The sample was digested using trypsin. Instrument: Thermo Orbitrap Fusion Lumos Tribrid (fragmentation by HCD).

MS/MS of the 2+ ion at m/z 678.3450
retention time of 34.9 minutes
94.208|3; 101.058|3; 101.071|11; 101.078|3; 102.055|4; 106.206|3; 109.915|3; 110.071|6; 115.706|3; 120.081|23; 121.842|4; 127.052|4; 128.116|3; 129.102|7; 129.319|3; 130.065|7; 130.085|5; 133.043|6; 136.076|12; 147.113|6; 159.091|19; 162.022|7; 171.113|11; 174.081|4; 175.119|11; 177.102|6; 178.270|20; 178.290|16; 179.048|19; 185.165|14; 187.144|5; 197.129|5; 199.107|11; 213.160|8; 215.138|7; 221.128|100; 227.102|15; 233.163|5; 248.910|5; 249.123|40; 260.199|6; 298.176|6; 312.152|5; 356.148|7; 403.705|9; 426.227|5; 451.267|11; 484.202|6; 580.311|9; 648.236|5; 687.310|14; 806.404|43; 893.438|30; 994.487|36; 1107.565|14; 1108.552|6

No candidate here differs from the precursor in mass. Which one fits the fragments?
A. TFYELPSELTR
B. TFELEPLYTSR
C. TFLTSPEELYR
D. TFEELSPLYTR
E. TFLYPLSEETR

C (TFLTSPEELYR).

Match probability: 99%
Fragment assignments:
y1	175.119
y3	451.267
y4	580.311
y6	806.404
y6^2	403.705
y7	893.438
y8	994.487
y9	1107.565
b2	249.123
a2	221.128
internal LT-28	187.144
internal LT-18	197.129
internal PE-28	199.107
internal LT	215.138
internal PE	227.102
internal PEE	356.148
immonium E	102.055
immonium F	120.081
immonium Y	136.076